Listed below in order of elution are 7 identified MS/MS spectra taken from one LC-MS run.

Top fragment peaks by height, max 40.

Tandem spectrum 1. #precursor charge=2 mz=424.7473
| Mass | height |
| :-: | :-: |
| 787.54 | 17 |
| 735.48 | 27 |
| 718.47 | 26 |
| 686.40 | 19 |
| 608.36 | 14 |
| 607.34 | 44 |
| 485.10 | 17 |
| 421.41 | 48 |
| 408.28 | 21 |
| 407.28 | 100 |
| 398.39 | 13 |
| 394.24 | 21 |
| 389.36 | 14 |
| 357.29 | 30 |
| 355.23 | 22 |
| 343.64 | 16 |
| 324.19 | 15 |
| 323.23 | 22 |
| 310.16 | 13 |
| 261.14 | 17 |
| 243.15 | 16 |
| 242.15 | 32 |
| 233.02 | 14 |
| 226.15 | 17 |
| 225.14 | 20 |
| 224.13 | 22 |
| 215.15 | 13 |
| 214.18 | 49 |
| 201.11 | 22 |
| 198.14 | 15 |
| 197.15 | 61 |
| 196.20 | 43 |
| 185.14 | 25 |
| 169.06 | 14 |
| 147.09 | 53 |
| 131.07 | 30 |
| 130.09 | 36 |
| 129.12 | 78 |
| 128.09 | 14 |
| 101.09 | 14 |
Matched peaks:
mz,ion
147.09,y1
310.16,y2
407.28,y3
607.34,y5
735.48,y6
242.15,b2
129.12,y1-H2O
224.13,b2-H2O
214.18,a2
408.28,y3 isotope
608.36,y5 isotope
Peptide matches:
1. IQSLPYK [firm, 99%]
Precursor error: -0.4 ppm

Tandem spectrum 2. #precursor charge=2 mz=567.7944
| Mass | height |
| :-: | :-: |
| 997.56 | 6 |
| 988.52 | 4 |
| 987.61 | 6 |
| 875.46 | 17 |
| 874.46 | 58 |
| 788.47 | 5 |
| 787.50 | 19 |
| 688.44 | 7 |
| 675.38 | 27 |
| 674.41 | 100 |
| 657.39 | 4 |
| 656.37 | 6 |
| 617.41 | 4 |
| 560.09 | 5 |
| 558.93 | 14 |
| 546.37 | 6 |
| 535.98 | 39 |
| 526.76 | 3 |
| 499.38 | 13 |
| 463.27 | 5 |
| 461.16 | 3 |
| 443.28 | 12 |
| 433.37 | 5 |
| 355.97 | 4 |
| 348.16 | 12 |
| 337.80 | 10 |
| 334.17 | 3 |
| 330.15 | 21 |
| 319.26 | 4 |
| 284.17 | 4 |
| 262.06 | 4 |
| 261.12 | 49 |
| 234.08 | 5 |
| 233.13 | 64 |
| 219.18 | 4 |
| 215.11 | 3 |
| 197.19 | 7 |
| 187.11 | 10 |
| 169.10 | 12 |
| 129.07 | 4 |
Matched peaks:
mz,ion
319.26,y3
463.27,y5
674.41,y7
337.80,y7^2+
787.50,y8
874.46,y9
987.61,y10
261.12,b2
348.16,b3
461.16,b4
988.52,b10
129.07,y1-H2O
656.37,y7-H2O
330.15,b3-H2O
443.28,b4-H2O
233.13,a2
433.37,a4
558.93,prec-H2O^2+
675.38,y7 isotope
875.46,y9 isotope
Peptide matches:
1. M(ox)LSIPNGSTAK [firm, 99%]
Precursor error: -0.7 ppm

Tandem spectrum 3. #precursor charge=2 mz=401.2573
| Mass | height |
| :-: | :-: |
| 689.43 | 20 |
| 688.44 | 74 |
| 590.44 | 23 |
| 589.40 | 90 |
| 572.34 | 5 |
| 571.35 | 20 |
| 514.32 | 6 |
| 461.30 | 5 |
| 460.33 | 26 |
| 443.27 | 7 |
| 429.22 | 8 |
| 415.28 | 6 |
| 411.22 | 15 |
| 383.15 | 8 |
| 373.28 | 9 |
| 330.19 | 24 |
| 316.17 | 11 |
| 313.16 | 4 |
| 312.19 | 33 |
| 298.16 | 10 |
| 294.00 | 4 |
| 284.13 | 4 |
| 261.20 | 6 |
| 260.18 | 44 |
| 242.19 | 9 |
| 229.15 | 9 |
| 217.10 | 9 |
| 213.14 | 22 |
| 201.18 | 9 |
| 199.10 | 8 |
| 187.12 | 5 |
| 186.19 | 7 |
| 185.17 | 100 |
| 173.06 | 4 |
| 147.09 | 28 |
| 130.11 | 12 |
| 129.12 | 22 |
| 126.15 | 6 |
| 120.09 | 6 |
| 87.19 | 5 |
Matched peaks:
mz,ion
147.09,y1
260.18,y2
373.28,y3
460.33,y4
589.40,y5
688.44,y6
213.14,b2
429.22,b4
129.12,y1-H2O
242.19,y2-H2O
443.27,y4-NH3
571.35,y5-H2O
411.22,b4-H2O
185.17,a2
514.32,a5
461.30,y4 isotope
590.44,y5 isotope
689.43,y6 isotope
Peptide matches:
1. IVESILK [good, 95%]
Precursor error: -0.9 ppm

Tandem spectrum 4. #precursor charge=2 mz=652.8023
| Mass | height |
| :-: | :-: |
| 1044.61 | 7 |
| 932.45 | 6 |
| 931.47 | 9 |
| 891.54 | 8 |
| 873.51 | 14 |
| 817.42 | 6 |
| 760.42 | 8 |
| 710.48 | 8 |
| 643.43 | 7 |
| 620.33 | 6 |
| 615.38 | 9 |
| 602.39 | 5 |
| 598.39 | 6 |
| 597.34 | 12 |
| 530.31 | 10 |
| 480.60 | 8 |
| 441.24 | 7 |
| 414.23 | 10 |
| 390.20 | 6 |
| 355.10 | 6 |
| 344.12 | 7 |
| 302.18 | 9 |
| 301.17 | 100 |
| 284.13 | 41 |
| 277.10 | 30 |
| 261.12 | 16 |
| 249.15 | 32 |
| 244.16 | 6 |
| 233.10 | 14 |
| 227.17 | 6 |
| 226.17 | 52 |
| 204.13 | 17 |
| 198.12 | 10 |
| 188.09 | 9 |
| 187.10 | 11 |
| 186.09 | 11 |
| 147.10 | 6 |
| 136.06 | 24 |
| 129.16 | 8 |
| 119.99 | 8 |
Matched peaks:
mz,ion
147.10,y1
441.24,y3
817.42,y6
931.47,y7
1044.61,y8
261.12,b2
602.39,b5
129.16,y1-H2O
277.10,y2-NH3
244.16,b2-NH3
233.10,a2
119.99,Imm-F
932.45,y7 isotope
Peptide matches:
1. MEINNFDFFK [firm, 99%]
Precursor error: -0.5 ppm

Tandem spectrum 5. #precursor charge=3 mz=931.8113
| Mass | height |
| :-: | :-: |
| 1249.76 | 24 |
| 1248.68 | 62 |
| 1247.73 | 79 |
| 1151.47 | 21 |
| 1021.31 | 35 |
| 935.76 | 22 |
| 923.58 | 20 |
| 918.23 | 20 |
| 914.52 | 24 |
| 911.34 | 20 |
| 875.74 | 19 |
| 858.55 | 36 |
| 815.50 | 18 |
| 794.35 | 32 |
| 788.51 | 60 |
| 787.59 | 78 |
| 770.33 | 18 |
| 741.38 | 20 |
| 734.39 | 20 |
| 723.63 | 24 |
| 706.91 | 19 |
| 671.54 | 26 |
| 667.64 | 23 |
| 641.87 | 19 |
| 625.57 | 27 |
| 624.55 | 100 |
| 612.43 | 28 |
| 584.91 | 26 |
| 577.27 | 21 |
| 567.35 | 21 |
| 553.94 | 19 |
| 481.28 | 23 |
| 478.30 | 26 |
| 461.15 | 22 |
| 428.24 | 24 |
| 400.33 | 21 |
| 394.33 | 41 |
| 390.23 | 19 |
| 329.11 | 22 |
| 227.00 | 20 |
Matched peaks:
mz,ion
478.30,y4
577.27,y5
787.59,y7
394.33,y7^2+
858.55,y8
1247.73,y11
624.55,y11^2+
329.11,b4
428.24,b5
612.43,b7
741.38,b8
390.23,y3-NH3
481.28,b6-H2O
400.33,a5
1248.68,y11 isotope
Peptide matches:
1. GSALVALESTSTDINSPEYAPIVALM(ox)K [good, 90%]
Precursor error: -1.2 ppm

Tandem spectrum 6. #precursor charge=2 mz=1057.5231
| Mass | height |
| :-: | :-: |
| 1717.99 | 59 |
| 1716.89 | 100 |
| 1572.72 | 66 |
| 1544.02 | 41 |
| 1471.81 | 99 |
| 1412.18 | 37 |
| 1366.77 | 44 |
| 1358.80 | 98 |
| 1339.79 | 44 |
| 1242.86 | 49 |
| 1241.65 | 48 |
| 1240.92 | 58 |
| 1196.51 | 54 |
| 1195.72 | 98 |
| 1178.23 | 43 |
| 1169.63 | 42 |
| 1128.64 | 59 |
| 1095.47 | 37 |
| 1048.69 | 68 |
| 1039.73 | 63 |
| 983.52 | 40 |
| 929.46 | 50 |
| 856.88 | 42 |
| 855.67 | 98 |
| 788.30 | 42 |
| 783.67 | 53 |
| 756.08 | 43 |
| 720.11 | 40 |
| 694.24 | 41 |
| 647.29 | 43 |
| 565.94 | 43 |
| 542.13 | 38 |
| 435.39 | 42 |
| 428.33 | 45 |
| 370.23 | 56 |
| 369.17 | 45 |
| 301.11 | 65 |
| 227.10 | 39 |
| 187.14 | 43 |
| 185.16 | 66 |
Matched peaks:
mz,ion
1195.72,y10
1358.80,y11
1471.81,y12
1716.89,y15
185.16,b2
370.23,a5
1048.69,prec-H2O^2+
1717.99,y15 isotope
Peptide matches:
1. SPGGVSSALYTESINEFLSR [good, 90%]
Precursor error: -0.5 ppm

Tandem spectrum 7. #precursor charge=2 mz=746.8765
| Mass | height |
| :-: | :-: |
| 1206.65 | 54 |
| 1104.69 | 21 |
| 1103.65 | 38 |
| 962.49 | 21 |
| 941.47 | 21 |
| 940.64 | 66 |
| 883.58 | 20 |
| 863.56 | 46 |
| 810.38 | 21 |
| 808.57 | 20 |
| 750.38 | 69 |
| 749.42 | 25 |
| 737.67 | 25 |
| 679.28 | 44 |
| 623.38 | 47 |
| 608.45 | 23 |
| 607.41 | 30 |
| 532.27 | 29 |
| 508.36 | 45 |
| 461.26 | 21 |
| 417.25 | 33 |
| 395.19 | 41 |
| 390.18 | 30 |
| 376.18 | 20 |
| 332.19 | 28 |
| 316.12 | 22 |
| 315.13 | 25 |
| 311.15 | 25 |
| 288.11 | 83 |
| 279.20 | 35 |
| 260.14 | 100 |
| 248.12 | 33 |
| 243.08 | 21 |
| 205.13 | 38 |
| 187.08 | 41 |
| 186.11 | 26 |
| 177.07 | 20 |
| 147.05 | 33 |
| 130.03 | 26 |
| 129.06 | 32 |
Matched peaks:
mz,ion
147.05,y1
248.12,y2
395.19,y3
508.36,y4
623.38,y5
883.58,y7
940.64,y8
1103.65,y9
205.13,b2
390.18,b4
129.06,y1-H2O
607.41,y10-H2O^2+
187.08,b2-H2O
177.07,a2
737.67,prec-H2O^2+
941.47,y8 isotope
1104.69,y9 isotope
Peptide matches:
1. FGGQYGFLDLFTK [firm, 99%]
Precursor error: -0.9 ppm

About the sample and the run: Experimental condition: organism: Ruminiclostridium cellulolyticum + Desulfovibrio vulgaris + Methanospirillum hungatei + Methanosaeta concilii; strain: H10 + Hildenborough + JF-1 + GP6; material: cells (quad-culture cell pellet); medium: modified VM medium with 10 g/L cellulose. Digestion of the proteins employed trypsin. Measured on LTQ Orbitrap Elite (HCD). Expect fragment mass errors of up to 0.5 m/z.